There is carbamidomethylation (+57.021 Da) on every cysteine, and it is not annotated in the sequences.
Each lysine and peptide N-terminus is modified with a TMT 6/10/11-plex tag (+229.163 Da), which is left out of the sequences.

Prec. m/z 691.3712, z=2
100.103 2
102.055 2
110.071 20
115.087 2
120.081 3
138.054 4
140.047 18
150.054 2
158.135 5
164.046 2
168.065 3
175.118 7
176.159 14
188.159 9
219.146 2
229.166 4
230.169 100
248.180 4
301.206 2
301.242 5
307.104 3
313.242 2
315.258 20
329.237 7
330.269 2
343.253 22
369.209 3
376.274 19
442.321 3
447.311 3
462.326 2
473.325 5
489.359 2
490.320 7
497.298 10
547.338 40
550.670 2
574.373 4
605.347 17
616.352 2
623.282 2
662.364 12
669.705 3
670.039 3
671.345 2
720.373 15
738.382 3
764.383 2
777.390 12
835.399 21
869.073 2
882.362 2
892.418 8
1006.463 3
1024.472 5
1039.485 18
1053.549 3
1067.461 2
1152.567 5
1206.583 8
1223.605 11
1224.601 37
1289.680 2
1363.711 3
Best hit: IFDDDGNK
Assignment confidence: 0.99
Other candidates: none found
Molecular formula: C55[13C]8H98N12[15N]2O20 | Precursor mass error: -0.9 ppm | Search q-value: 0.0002 | Organism: Nematostella vectensis | Observed mass: 1380.728 Da | Residues whose order the peaks leave open: none
Fragment matches: 376.27 y1 | 547.34 y3 | 662.36 y4 | 777.39 y5 | 1039.49 y7 | 343.25 b1 | 490.32 b2 | 605.35 b3 | 720.37 b4 | 835.40 b5 | 892.42 b6 | 1006.46 b7 | 315.26 a1 | 462.33 a2 | 120.08 imm. F | 230.17 cleaved tag

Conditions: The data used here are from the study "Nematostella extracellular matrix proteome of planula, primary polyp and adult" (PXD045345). The sample was prepared from Nematostella vectensis. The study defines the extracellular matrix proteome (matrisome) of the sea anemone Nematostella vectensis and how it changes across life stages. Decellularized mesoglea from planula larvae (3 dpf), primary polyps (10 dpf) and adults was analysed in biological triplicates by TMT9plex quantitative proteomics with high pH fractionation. Recorded for this sample: material: decellularized mesoglea (extracellular matrix). Proteolytic enzyme: trypsin. The instrument was Q Exactive.